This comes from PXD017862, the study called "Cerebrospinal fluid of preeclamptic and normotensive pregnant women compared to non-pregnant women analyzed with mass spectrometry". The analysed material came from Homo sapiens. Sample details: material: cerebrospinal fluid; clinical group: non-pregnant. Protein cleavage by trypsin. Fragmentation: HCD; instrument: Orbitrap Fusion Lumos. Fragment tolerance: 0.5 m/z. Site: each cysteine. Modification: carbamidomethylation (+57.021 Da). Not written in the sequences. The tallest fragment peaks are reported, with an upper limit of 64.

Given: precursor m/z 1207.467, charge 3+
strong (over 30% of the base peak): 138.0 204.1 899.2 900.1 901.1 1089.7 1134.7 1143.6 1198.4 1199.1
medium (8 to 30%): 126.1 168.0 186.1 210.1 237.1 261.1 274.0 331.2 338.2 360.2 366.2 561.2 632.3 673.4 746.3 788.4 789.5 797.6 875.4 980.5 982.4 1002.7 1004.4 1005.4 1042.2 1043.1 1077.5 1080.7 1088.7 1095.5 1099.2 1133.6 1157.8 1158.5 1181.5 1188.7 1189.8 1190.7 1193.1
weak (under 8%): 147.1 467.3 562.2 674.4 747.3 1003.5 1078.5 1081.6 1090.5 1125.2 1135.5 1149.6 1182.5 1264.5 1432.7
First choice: M[Oxidation]QEDEFDQGNQEQEDN[Deamidated]SNAEMEEENASNVNK at M+1 (prob. 65%) or M[Oxidation]QEDEFDQGNQEQ[Deamidated]EDNSNAEMEEENASNVNK at M+1 (prob. 15%)
Precursor neutral mass: 3619.379 Da (M+1 peak)
Annotated peaks under the best match: 147.1 y1, 261.1 y2, 360.2 y3, 561.2 y5, 562.2 y5 M+1, 632.3 y6, 746.3 y7, 747.3 y7 M+1, 875.4 y8, 1004.4 y9, 1005.4 y9 M+1, 1133.6 y10, 1264.5 y11